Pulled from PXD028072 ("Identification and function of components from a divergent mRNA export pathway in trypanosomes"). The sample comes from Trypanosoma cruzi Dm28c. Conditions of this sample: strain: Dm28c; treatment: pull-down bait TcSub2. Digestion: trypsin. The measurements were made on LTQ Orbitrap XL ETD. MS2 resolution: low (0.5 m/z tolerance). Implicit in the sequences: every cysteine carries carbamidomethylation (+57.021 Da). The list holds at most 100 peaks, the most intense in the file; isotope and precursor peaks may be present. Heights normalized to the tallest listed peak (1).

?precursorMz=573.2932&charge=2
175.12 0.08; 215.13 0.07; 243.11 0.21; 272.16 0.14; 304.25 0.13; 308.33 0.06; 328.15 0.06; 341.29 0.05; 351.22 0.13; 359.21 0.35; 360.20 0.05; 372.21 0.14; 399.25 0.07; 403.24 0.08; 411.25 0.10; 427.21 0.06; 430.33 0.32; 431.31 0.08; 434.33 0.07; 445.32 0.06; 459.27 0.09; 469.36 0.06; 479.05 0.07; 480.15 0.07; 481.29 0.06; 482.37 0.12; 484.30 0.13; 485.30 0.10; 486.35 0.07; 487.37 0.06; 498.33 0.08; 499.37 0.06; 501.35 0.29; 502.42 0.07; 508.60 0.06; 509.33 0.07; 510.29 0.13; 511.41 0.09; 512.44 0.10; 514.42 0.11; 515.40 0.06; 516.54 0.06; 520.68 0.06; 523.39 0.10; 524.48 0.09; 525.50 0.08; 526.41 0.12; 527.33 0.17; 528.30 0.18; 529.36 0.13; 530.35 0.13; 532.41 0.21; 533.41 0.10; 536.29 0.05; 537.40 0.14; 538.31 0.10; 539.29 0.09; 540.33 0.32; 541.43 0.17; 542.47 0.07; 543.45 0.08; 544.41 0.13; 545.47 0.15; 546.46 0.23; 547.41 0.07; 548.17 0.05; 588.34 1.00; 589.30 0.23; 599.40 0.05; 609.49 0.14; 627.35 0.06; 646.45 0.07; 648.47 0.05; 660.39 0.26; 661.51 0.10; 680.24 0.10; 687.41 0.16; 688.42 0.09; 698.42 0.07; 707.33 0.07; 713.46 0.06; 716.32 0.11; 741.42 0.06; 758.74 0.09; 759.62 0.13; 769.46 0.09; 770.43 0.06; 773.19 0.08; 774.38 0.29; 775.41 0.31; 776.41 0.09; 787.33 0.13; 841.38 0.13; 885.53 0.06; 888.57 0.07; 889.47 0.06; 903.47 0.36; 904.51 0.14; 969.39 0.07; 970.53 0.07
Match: LEESVSAASPR [99%]
Modifications: none | Monoisotopic mass: 1144.5724 Da | Explained intensity: 42% | Bonds covered: 9 of 10 | Measured neutral mass: 1144.572 Da
Peak assignments: 175.12: y1, 215.13: a2, 243.11: b2, 272.16: y2, 341.29: y3-18, 359.21: y3, 360.20: y3 M+1, 372.21: b3, 430.33: y4, 459.27: b4, 484.30: y5-17, 501.35: y5, 502.42: y5 M+1, 540.33: b5-18, 588.34: y6, 589.30: y6 M+1, 627.35: b6-18, 687.41: y7, 688.42: y7 M+1, 698.42: b7-18, 716.32: b7, 769.46: b8-18, 774.38: y8, 787.33: b8, 885.53: y9-18, 903.47: y9, 904.51: y9 M+1